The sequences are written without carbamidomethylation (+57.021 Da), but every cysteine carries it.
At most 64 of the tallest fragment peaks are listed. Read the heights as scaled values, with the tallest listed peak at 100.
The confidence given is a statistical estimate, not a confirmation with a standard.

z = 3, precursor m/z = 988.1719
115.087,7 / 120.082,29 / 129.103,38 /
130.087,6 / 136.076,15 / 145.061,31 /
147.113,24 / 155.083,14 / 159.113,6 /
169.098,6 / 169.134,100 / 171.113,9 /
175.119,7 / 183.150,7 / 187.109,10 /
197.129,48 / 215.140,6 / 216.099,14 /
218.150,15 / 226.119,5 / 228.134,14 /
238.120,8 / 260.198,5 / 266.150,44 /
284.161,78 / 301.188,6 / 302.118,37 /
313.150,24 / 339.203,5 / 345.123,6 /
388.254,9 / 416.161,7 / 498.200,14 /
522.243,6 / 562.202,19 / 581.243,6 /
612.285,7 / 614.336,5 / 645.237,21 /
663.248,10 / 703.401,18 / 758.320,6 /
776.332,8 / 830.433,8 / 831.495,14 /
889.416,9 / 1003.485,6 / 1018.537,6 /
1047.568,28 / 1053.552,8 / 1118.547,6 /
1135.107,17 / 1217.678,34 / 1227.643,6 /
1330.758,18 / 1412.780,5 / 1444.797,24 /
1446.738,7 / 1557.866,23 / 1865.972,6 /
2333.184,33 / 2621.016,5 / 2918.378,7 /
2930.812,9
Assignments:
mz,ion
147.113,y1
218.150,y2
388.254,y4
703.401,y7
831.495,y8
1047.568,y10
1217.678,y12
1330.758,y13
1444.797,y14
1557.866,y15
2333.184,y22
145.061,b2
216.099,b3
313.150,b4
129.103,y1-H2O
130.087,y1-NH3
612.285,b7-H2O
226.119,GAP internal
266.150,PVS-H2O internal
284.161,PVS internal
562.202,PGMM[Oxidation]E internal
663.248,PGMM[Oxidation]ET internal
Leading candidate: SGAPVSMPGMM[Oxidation]ETILNLGLTDKSVEGLAK, 50% or SGAPVSMPGM[Oxidation]METILNLGLTDKSVEGLAK, 45%
Localization is not certain.
Protein match: Pyruvate, phosphate dikinase (HMPREF9195_01459, A0AA87NQM2)
Residues: 99-127
Neutral mass: 2961.494 Da

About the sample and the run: Conditions of this sample: organism: Treponema sp. T19; material: cell pellet. Digestion was done with trypsin. For these measurements the instrument was Q Exactive.